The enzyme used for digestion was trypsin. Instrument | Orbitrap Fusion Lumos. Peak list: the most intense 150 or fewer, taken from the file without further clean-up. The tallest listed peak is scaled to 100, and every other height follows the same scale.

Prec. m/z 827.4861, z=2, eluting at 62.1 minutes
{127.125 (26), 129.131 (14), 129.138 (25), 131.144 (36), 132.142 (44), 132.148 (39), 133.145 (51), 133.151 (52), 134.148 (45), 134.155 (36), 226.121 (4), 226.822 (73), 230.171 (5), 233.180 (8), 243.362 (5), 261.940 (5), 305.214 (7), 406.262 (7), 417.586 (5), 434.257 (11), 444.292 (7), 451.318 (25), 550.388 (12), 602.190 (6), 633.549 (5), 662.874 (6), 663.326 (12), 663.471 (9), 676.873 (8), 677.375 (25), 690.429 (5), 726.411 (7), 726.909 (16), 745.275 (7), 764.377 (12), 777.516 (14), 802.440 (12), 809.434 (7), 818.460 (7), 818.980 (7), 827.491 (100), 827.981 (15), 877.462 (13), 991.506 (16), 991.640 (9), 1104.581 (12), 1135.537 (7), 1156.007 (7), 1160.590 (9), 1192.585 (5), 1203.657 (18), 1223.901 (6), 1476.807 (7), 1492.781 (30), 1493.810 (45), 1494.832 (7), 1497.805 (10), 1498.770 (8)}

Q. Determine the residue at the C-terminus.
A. The residue is lysine (K).

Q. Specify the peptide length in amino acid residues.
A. Length: 9 residues.

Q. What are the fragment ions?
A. y1 (451.318) | y2 (550.388) | y3 (663.471) | y4 (777.516) | y6 (991.640) | b1 (434.257) | b3 (663.326) | b4 (764.377) | b5 (877.462) | b6 (991.506) | b7 (1104.581) | b8 (1203.657) | a1 (406.262) | precursor-17^2+ (818.980) | precursor^2+ (827.491) | intact tag (305.214) | reporter ion (127.125) | reporter ion (129.131) | reporter ion (129.138) | reporter ion (131.144) | reporter ion (132.142) | reporter ion (132.148) | reporter ion (133.145) | reporter ion (133.151) | reporter ion (134.148) | reporter ion (134.155)

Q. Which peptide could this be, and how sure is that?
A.
  [TMTpro]-ENDTINLVK[TMTpro]: near certain

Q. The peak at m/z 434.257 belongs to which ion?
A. m/z 434.257: b1, the first residue (E), charge 1+.

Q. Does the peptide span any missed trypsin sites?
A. Missed sites: 0.

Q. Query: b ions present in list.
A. b1, b3, b4, b5, b6, b7 and b8.

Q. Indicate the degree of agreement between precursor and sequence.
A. theoretical_mz=827.4870; error=-1.1 ppm.